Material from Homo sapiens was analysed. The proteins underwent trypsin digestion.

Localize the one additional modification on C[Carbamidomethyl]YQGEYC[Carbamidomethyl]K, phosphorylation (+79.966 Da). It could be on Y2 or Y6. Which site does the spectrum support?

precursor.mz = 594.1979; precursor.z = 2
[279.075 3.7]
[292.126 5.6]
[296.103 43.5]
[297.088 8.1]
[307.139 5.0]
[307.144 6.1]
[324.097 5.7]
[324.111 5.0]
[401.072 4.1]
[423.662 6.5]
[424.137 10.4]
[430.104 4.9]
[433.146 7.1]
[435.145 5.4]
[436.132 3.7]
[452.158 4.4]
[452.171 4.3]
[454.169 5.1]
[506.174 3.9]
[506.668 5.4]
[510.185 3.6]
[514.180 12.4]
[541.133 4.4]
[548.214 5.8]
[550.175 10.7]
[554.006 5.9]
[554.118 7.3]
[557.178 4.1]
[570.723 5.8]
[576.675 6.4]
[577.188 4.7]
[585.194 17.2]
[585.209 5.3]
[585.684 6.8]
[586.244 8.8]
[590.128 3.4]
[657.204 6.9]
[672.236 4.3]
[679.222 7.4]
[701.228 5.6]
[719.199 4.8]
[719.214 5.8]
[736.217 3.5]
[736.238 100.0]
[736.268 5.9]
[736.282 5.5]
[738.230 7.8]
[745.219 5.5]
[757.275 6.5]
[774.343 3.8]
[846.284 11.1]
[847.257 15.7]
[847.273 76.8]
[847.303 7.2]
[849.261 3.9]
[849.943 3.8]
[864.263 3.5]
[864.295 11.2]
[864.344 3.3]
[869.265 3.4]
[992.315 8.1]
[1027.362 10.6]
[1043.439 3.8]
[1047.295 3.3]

Site: Y6. Peptide: C[Carbamidomethyl]YQGEY[Phospho]C[Carbamidomethyl]K. Supporting ion data: y3 at 550.175, y5 at 736.238 and y6 at 864.295. Fit: Y6, not Y2.

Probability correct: 99%
Ions assigned: {"y5": 736.24, "y6-NH3": 847.27, "a2": 296.10, "precursor-H2O 2+": 585.19, "y7 2+": 514.18, "y6": 864.30, "y6-H2O": 846.28, "y3": 550.18, "y7": 1027.36, "y6-NH3 2+": 424.14, "y4": 679.22, "precursor-NH3 2+": 585.68, "y2": 307.14, "y5-NH3": 719.21, "b2": 324.10, "int GEY[Phospho]": 430.10, "b3": 452.16}